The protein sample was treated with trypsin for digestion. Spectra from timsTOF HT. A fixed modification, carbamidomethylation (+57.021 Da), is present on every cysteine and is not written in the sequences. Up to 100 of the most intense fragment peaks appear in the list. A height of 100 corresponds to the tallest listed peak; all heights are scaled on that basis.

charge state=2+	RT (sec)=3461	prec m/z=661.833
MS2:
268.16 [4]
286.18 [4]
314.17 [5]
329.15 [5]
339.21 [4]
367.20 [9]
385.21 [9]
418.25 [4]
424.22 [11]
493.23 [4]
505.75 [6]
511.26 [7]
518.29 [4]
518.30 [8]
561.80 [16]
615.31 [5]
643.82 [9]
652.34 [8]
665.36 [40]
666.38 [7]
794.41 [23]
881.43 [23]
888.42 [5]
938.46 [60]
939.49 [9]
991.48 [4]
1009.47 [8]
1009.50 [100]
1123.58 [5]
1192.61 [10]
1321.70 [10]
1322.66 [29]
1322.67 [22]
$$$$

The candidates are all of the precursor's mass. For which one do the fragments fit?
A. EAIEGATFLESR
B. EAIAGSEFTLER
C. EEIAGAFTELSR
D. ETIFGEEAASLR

The answer is B.

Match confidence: very strong, 99%
Fragment matches:
314.17: b3
367.20: b4-H2O
385.21: b4
424.22: b5-H2O
511.26: b6-H2O
518.29: y4
561.80: y10 2+
665.36: y5
794.41: y6
881.43: y7
888.42: b9-H2O
938.46: y8
991.48: y9-H2O
1009.50: y9
1322.66: parent